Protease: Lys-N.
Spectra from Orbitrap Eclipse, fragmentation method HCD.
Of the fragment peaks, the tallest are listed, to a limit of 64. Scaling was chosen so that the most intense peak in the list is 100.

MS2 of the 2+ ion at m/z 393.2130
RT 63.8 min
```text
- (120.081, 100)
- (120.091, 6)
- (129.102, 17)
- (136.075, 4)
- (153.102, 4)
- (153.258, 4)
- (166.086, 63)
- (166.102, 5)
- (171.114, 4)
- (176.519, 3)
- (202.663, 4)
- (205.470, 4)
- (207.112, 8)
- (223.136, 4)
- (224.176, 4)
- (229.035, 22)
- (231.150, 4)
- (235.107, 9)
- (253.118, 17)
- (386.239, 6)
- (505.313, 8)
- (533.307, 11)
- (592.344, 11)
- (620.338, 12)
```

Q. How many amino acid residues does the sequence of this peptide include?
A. 7 amino acid residues.

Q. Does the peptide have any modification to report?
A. Nope.

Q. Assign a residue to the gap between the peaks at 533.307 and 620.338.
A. The residue mass of serine (S) is 87.032, which matches the gap of 87.031.

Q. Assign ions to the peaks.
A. 120.081: imm F | 166.086: y1 | 224.176: b2-H2O | 235.107: y2-H2O | 253.118: y2 | 386.239: b4 | 505.313: a5 | 533.307: b5 | 592.344: a6 | 620.338: b6

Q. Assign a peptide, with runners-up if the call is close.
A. KLSGFSF, high